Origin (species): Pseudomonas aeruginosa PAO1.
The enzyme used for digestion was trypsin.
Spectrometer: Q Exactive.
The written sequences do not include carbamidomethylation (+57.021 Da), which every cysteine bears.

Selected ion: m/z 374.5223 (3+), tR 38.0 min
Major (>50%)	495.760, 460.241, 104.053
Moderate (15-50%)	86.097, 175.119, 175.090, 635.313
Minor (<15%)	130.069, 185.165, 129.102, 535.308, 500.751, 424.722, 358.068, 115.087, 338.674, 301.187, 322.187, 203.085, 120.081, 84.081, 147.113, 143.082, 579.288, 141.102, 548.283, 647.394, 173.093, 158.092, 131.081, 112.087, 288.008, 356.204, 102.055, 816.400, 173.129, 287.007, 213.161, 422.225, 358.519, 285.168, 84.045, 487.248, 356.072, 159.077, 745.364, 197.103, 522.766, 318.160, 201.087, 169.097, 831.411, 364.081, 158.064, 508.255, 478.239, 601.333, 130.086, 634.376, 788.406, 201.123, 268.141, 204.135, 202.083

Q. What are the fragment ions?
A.
175.119	y1 +R
635.313	y5
318.160	y5²⁺
424.722	y7²⁺ +GR
460.241	y8²⁺ +A
495.760	y9²⁺ +A
203.085	b2 +MA
487.248	b5 +AGR
158.092	y1-NH3
831.411	y7-NH3
175.090	a2
115.087	int(AA-CO)
143.082	int(AA)
173.093	int(AE-CO)
201.087	int(AE)
285.168	int(AGR)
356.204	int(AAGR)
84.045	immonium E-H2O
102.055	immonium E
104.053	immonium M
112.087	immonium R-NH3

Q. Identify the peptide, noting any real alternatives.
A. MAAGRPYAER
Probability: 0.99
Other candidates: none close